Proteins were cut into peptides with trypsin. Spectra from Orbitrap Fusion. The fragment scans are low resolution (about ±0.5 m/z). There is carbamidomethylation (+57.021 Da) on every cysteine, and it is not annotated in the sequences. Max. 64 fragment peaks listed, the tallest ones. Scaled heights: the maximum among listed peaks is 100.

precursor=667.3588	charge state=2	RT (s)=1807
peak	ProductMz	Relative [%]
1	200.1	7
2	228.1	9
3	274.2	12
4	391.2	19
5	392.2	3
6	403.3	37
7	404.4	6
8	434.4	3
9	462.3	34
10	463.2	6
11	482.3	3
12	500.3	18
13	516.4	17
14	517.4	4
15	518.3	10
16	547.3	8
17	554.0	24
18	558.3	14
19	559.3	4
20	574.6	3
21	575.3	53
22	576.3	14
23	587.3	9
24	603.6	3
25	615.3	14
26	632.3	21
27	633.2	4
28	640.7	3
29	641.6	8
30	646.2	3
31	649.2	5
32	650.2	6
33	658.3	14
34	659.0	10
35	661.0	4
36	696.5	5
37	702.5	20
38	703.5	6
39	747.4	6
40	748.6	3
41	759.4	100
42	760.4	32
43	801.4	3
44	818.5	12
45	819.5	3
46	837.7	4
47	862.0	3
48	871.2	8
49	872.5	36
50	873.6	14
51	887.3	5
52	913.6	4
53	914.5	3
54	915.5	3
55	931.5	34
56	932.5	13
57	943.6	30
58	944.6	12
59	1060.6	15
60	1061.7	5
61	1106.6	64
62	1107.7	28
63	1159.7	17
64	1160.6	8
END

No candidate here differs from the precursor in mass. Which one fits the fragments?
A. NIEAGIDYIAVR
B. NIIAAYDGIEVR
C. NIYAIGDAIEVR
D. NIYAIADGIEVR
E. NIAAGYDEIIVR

C, i.e. NIYAIGDAIEVR.

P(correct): 99%
What each peak is:
274.2: y_2 +VR
403.3: y_3 +E
516.4: y_4 +I
587.3: y_5 +A
702.5: y_6 +D
759.4: y_7 +G
872.5: y_8 +I
943.6: y_9 +A
1106.6: y_10 +Y
554.0: y_10^2
228.1: b_2 +NI
391.2: b_3 +Y
462.3: b_4 +A
575.3: b_5 +I
632.3: b_6 +G
747.4: b_7 +D
818.5: b_8 +A
931.5: b_9 +I
1060.6: b_10 +E
1159.7: b_11 +V
558.3: b_5-17
615.3: b_6-17
801.4: b_8-17
913.6: b_9-18
200.1: a_2
434.4: a_4
547.3: a_5
658.3: parent-18^2
392.2: b_3 13C
404.4: y_3 13C
463.2: b_4 13C
517.4: y_4 13C
559.3: b_5-17 13C
576.3: b_5 13C
633.2: b_6 13C
703.5: y_6 13C
748.6: b_7 13C
760.4: y_7 13C
819.5: b_8 13C
873.6: y_8 13C
932.5: b_9 13C
944.6: y_9 13C
1061.7: b_10 13C
1107.7: y_10 13C
1160.6: b_11 13C